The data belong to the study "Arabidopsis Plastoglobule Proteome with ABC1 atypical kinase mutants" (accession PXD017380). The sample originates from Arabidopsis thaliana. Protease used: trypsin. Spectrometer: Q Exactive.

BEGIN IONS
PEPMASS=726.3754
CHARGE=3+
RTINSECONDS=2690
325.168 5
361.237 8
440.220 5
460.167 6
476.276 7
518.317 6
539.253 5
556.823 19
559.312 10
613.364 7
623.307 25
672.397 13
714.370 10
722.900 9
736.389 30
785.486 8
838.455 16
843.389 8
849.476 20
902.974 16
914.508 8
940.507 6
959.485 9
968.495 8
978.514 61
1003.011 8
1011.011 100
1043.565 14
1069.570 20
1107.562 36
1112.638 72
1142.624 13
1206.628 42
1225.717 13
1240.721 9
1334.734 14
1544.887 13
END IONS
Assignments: 476.28 -> y4 | 623.31 -> y5 | 736.39 -> y6 | 849.48 -> y7 | 978.51 -> y8 | 1107.56 -> y9 | 1206.63 -> y10 | 1334.73 -> y11 | 838.46 -> y14²⁺ | 902.97 -> y15²⁺ | 1011.01 -> y17²⁺ | 843.39 -> b8 | 559.31 -> y5-CH4SO | 672.40 -> y6-CH4SO | 1043.57 -> y9-CH4SO | 722.90 -> y12-H2O²⁺ | 460.17 -> internal SEEN
Plausible peptides:
1. GVSEENVQKVEELIM[Oxidation]DTLK (prob. 99%)
Modified residues: oxidation on M15
Calculated monoisotopic mass: 2176.0933 Da
Mass error: +5.1 ppm
Matched intensity: 63%
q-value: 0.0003
Order taken from the database: G1-V2, S3-E4, N6-Q8, D16-K19